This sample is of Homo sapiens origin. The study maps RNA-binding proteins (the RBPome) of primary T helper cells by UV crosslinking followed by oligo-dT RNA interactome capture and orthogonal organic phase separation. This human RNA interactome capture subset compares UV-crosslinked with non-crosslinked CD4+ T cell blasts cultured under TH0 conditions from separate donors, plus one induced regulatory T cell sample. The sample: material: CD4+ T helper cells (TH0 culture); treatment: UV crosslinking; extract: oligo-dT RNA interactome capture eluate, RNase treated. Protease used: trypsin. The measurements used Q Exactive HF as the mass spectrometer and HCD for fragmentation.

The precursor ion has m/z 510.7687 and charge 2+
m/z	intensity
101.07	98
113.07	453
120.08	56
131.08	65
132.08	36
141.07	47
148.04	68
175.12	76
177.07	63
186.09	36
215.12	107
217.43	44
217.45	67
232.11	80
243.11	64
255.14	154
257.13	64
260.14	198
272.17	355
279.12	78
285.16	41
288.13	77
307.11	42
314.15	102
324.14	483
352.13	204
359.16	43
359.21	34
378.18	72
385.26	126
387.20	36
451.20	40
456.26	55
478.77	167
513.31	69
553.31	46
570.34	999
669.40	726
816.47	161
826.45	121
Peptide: (cam)-M(ox)FVGQIPR
Assignment confidence: probable
Modifications: carbamidomethylation on the N-terminus and oxidation on M1; Molecular formula: C45H73N13O12S; Monoisotopic mass: 1019.5222 Da; Matched intensity: 69%; Bond coverage: 7 of 7; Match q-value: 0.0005; Organism: Homo sapiens; Residues whose order the peaks leave open: none
Matched peaks:
  175.12 y1
  272.17 y2
  385.26 y3
  513.31 y4
  570.34 y5
  669.40 y6
  816.47 y7
  352.13 b2
  451.20 b3
  255.14 y2-NH3
  553.31 y5-NH3
  288.13 b2-CH4SO
  387.20 b3-CH4SO
  177.07 a1
  324.14 a2
  478.77 prec-CH4SO²⁺
  186.09 internal GQ
  285.16 internal VGQ
  101.07 immonium Q
  120.08 immonium F